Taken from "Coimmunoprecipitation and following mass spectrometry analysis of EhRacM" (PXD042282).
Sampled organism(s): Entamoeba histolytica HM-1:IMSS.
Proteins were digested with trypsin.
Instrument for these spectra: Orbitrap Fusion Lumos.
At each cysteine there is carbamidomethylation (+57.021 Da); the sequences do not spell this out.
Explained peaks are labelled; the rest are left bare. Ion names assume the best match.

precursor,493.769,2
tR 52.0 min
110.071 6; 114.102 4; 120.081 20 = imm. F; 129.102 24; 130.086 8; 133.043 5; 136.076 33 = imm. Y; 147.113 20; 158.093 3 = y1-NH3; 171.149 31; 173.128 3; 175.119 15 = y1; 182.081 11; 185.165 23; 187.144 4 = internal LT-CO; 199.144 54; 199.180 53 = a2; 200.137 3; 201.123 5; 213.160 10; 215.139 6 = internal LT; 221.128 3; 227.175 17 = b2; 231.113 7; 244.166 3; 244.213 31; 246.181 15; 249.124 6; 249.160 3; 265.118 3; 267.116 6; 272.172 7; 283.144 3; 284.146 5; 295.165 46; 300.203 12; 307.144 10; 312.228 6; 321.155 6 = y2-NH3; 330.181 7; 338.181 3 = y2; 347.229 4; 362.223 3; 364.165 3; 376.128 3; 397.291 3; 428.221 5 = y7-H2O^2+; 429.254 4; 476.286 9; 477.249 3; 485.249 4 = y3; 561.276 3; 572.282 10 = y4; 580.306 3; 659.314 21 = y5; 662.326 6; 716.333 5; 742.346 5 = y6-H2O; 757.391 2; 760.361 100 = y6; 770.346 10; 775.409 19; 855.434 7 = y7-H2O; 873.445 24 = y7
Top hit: ILTSSFYR, firm, 99%
Calculated mass: 985.5233 Da
Share of listed intensity explained: 42%
Neutral mass: 985.523 Da